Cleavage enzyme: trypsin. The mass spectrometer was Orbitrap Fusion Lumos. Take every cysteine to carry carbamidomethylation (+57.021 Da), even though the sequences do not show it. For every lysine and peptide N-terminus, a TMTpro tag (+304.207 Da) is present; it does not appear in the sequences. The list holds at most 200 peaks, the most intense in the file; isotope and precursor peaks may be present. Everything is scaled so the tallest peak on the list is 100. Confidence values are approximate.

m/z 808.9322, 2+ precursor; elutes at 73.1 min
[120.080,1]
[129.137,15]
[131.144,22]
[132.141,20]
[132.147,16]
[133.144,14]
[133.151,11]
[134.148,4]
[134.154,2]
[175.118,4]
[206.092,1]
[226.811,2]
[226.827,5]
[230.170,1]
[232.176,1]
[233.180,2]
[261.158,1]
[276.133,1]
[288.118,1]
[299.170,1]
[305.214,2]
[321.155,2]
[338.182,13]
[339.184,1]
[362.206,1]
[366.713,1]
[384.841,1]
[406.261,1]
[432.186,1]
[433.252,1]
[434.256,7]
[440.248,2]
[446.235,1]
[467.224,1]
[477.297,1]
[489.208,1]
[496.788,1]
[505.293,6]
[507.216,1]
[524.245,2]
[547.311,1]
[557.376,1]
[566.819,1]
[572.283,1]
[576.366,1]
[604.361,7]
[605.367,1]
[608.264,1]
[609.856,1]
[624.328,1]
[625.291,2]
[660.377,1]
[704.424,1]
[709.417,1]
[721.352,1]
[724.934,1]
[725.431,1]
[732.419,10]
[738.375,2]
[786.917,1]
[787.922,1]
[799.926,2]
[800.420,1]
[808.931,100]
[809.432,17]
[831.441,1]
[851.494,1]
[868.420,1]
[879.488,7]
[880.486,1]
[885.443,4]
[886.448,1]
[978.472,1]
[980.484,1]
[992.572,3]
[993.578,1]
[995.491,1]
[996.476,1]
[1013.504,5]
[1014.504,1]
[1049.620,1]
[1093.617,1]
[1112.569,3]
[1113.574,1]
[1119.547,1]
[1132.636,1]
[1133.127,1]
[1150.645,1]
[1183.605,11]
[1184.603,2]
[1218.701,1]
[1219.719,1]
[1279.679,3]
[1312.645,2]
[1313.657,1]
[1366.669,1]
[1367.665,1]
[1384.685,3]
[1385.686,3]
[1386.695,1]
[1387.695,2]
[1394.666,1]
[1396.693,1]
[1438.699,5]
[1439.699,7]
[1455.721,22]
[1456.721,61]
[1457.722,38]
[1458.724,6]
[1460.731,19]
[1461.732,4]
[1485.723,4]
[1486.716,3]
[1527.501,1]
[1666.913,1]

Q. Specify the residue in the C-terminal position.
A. Arginine (R).

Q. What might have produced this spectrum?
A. EAVQFLTGEYR
Confidence: 0.99

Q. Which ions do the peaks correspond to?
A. y1+ = 175.118 | y2+ = 338.182 | y3+ = 467.224 | y4+ = 524.245 | y5+ = 625.291 | y6+ = 738.375 | y7+ = 885.443 | y8+ = 1013.504 | y9+ = 1112.569 | y10+ = 1183.605 | b1+ = 434.256 | b2+ = 505.293 | b3+ = 604.361 | b4+ = 732.419 | b5+ = 879.488 | b6+ = 992.572 | b7+ = 1093.617 | b8+ = 1150.645 | b9+ = 1279.679 | y2-NH3+ = 321.155 | y4-NH3+ = 507.216 | y5-NH3+ = 608.264 | y6-NH3+ = 721.352 | y7-NH3+ = 868.420 | y8-H2O+ = 995.491 | y8-NH3+ = 996.476 | b8-H2O+ = 1132.636 | a1+ = 406.261 | a2+ = 477.297 | a3+ = 576.366 | a4+ = 704.424 | a5+ = 851.494 | precursor-H2O++ = 799.926 | precursor++ = 808.931 | internal FL = 261.158 | internal QF = 276.133 | internal TGE = 288.118 | internal AVQ = 299.170 | internal FLT = 362.206 | internal AVQF = 446.235 | imm(F) = 120.080 | tag ion = 305.214 | reporter = 129.137 | reporter = 131.144 | reporter = 132.141 | reporter = 132.147 | reporter = 133.144 | reporter = 133.151 | reporter = 134.148 | reporter = 134.154 | y2+ 13C = 339.184 | b3+ 13C = 605.367 | precursor++ 13C = 809.432 | b5+ 13C = 880.486 | y7+ 13C = 886.448 | b6+ 13C = 993.578 | y8+ 13C = 1014.504 | y9+ 13C = 1113.574 | y10+ 13C = 1184.603

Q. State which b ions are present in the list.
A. b1, b2, b3, b4, b5, b6, b7, b8 and b9.

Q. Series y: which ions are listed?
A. y1, y2, y3, y4, y5, y6, y7, y8, y9 and y10.

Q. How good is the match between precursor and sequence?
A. The calculated m/z is 808.9338, so the error is -2.0 ppm.

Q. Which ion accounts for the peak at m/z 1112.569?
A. Peak at m/z 1112.569, assigned y9+: the last 9 residues (VQFLTGEYR), charge 1+.